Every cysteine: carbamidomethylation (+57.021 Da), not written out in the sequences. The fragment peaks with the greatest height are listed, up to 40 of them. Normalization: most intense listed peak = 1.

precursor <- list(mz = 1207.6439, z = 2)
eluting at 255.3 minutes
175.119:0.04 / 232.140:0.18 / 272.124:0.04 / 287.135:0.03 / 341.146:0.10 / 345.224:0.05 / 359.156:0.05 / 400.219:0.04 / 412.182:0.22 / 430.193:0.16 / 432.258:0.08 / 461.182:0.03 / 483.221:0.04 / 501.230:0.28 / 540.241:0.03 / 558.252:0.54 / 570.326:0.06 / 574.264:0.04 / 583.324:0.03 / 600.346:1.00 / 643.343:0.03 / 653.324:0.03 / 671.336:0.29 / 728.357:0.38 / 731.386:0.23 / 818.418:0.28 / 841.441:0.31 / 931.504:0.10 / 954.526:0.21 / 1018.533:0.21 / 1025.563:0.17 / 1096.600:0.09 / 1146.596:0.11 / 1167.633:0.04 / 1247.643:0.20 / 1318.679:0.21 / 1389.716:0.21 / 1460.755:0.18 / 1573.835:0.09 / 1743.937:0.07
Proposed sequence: [Carbamyl]-DLSAAGIGLLAAATQSLSMPASLGR (99%)
Modified residues: carbamylation on the N-terminus
Molecular formula: C102H176N30O35S
Mass error: +4.0 ppm
Bond coverage: 22 of 24
Protein's organism: Homo sapiens
Measured neutral mass: 2413.273 Da
Ions assigned: 175.12 = y1, 232.14 = y2, 272.12 = b2, 287.14 = int SAAG, 341.15 = b3-H2O, 345.22 = y3, 359.16 = b3, 412.18 = b4-H2O, 430.19 = b4, 432.26 = y4, 483.22 = b5-H2O, 501.23 = b5, 540.24 = b6-H2O, 558.25 = b6, 583.32 = y6-NH3, 600.35 = y6, 643.34 = a7, 653.32 = b7-H2O, 671.34 = b7, 728.36 = b8, 731.39 = y7, 818.42 = y8, 841.44 = b9, 931.50 = y9, 954.53 = b10, 1018.53 = y10, 1025.56 = b11, 1096.60 = b12, 1146.60 = y11, 1167.63 = b13, 1247.64 = y12, 1318.68 = y13, 1389.72 = y14, 1460.76 = y15, 1573.84 = y16, 1743.94 = y18

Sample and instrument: Taxon: Homo sapiens. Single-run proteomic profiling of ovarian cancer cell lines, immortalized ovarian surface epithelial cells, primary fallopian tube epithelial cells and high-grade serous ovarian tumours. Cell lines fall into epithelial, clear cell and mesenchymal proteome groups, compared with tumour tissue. Recorded for this sample: material: cell line; strain: KURAMOCHI. The peptides come from proteins digested with trypsin. Peptides were fragmented with HCD.